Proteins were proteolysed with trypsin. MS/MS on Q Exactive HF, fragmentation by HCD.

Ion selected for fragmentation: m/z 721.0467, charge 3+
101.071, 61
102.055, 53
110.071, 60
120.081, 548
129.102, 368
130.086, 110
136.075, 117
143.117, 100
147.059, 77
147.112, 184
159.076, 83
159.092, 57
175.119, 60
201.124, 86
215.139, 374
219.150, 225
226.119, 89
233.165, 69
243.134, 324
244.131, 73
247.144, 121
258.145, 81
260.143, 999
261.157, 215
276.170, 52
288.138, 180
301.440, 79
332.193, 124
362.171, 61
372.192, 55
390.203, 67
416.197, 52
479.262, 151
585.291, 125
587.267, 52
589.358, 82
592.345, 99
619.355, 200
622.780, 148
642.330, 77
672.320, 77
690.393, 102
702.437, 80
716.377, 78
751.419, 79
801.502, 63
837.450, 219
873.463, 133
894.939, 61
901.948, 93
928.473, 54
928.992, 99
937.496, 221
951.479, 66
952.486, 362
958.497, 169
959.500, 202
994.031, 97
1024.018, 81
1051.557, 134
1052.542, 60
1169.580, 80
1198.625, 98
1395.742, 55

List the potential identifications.
(carb)-MLQEDELRDAVLLLFANK, 0.85

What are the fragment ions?
101.071 immonium Q, 102.055 immonium E, 120.081 immonium F, 129.102 y1-H2O, 130.086 y1-NH3, 147.059 a1, 147.112 y1, 215.139 int. EL-CO, 243.134 int. EL, 244.131 y2-NH3, 260.143 a2, 261.157 y2, 288.138 b2, 332.193 y3, 416.197 b3, 479.262 y4, 587.267 b9++, 592.345 y5, 622.780 b10++, 672.320 b11++, 801.502 y7-NH3, 873.463 y15++, 928.992 y16-NH3++, 937.496 y16++, 994.031 y17++

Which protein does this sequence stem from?
ADP-ribosylation factor (ARF4, A0A9L0TB36), residues 92 to 109.